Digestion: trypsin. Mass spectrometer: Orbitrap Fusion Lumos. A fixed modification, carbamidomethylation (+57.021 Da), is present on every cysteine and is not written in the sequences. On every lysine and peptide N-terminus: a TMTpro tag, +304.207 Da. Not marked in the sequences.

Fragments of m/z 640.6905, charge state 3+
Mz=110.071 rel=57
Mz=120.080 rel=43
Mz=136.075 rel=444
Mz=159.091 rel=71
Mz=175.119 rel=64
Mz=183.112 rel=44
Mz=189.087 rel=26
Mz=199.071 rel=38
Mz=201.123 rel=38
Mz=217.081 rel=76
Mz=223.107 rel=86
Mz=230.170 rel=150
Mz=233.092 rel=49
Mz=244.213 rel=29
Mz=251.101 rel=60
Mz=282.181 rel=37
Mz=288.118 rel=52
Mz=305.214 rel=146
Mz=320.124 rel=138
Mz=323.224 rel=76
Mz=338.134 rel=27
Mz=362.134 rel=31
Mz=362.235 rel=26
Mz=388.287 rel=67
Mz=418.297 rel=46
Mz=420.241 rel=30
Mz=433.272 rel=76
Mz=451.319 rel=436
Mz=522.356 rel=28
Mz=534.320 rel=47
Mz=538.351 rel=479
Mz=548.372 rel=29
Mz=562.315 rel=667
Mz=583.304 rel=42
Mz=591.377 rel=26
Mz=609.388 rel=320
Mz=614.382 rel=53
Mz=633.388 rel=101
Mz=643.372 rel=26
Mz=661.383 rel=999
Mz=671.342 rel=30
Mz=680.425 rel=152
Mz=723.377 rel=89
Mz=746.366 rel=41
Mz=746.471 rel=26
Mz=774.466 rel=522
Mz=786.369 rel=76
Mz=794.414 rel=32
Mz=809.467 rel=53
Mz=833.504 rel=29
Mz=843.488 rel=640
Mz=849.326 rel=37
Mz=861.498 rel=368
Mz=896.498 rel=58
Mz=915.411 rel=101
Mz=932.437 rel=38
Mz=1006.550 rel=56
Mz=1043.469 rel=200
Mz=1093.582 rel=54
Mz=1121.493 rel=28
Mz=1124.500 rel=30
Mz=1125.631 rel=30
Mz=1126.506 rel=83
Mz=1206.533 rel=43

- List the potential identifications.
  GAEVLSYSEAASK
Probability: 99%

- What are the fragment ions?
  661.383 b4
562.315 b3
843.488 b6-H2O
774.466 b5
538.351 y2
136.075 Y immonium
451.319 y1
861.498 b6
609.388 y3
680.425 y4
305.214 whole tag
320.124 internal-SYS-H2O
633.388 a4
223.107 internal-SY-CO
217.081 internal-SE
433.272 b2
251.101 internal-SY
896.498 y6
1006.550 b7-H2O
1093.582 b8-H2O
809.467 y5
288.118 internal-SEA
233.092 internal-SY-H2O
534.320 a3
183.112 internal-LS-H2O
201.123 internal-LS
199.071 internal-SE-H2O
833.504 a6
338.134 internal-SYS
591.377 y3-H2O
643.372 b4-H2O
746.471 a5
362.235 b1
189.087 internal-SE-CO

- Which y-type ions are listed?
  y1, y2, y3, y4, y5 and y6.

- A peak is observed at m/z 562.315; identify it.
  m/z 562.315 corresponds to b3, i.e. the first 3 residues (GAE), charge 1+.

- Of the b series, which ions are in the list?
  b1, b2, b3, b4, b5 and b6.